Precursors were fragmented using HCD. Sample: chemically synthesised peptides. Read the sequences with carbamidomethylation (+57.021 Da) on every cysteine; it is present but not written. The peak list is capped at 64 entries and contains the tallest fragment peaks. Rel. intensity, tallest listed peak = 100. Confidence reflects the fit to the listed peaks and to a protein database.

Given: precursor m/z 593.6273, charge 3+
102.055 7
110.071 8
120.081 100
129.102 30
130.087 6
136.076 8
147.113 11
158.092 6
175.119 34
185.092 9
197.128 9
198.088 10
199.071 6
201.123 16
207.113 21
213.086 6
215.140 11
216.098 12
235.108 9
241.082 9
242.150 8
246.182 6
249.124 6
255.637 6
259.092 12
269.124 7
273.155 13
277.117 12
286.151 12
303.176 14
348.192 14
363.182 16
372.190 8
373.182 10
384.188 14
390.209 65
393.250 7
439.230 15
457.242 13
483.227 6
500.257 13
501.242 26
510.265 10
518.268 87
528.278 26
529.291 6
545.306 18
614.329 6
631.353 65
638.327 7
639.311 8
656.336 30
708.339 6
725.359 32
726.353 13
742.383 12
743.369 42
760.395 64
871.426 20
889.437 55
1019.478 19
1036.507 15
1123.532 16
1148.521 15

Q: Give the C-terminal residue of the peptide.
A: Arginine (R).

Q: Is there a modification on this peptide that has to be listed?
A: No, none to report.

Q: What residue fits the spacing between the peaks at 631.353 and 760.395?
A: Here the gap is 129.042, a match for glutamate (E) with its residue mass of 129.043.

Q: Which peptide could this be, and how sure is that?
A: KGSPSAQSFEELQSQR (near certain)

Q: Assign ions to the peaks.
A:
120.081 → imm F
518.268 → y4
390.209 → y3
631.353 → y5
760.395 → y6
889.437 → y7
743.369 → b8
175.119 → y1
725.359 → b8-H2O
656.336 → b7
528.278 → b6
501.242 → y4-NH3
207.113 → internal SF-CO
871.426 → y7-H2O
1019.478 → b10
1123.532 → y9
363.182 → b8-H2O++
439.230 → b5-H2O
1148.521 → b11
1036.507 → y8
303.176 → y2
384.188 → internal PSAQ
273.155 → b3
457.242 → b5
500.257 → y4-H2O
742.383 → y6-H2O
286.151 → y2-NH3
216.098 → internal QS
259.092 → internal EE
277.117 → internal FE
510.265 → b6-H2O
373.182 → y3-NH3
198.088 → internal QS-H2O
185.092 → internal SP
241.082 → internal EE-H2O
235.108 → internal SF
639.311 → b7-NH3
372.190 → b8++
242.150 → internal LQ
638.327 → b7-H2O
102.055 → imm E
158.092 → y1-NH3
614.329 → y5-NH3
255.637 → b6-H2O++
249.124 → internal FE-CO

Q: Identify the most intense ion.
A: m/z 120.081 corresponds to imm F, i.e. the immonium ion of phenylalanine.

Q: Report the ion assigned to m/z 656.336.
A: m/z 656.336, ion b7, the first 7 residues (KGSPSAQ), charge 1+.

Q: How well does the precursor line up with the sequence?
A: By calculation the m/z is 593.6271, which means an error of +0.3 ppm.

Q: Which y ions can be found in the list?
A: y1, y2, y3, y4, y5, y6, y7, y8 and y9.